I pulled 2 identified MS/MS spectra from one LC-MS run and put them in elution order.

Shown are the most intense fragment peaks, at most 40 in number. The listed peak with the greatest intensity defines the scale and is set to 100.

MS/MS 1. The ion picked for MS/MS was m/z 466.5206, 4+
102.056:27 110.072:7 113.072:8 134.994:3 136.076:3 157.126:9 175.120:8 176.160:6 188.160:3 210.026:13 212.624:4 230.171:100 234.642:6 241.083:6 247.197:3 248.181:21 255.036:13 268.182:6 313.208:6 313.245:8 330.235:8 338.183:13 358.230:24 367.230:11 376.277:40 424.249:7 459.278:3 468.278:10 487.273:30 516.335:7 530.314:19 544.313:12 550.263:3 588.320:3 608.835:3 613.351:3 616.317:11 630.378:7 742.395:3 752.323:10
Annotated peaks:
y(1) +K(tmt) 376.28
b(1) +(tmt)-Q 358.23
b(2) +E 487.27
b(3) +E 616.32
b(5)²⁺ +NK(tmt) 544.31
b(6)²⁺ +E 608.84
y(3)-NH3 630.38
a(1) 330.24
a(2) 459.28
a(3) 588.32
E immonium 102.06
tag ion 230.17
Candidate: (tmt)-QEENK(tmt)EN(deam)RK(tmt), probability 0.85
Mass error: +3.6 ppm
Residues whose order the peaks leave open: N4-K5, N7-R8

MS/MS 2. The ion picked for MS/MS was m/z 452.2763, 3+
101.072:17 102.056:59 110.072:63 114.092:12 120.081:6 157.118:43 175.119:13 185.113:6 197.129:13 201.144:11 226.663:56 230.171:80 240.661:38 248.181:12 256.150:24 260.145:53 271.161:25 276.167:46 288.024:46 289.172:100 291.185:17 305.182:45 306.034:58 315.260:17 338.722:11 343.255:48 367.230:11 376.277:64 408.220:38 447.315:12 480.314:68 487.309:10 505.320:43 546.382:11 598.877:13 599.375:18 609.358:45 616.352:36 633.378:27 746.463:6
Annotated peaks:
y(1) +K(tmt) 376.28
y(2) +E 505.32
y(3) +Q 633.38
y(4) +L 746.46
b(1) +(tmt)-L 343.26
b(2) +H 480.31
b(2)²⁺ 240.66
b(3) +E 609.36
b(3)²⁺ 305.18
y(2)-H2O 487.31
y(3)-NH3 616.35
a(1) 315.26
Q immonium 101.07
E immonium 102.06
H immonium 110.07
tag ion 230.17
Candidate: (tmt)-LHELQEK(tmt), probability 0.95
Mass error: +3.6 ppm
Residues whose order the peaks leave open: none

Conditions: The digestion used trypsin. Tandem mass spectra were obtained on Q Exactive HF.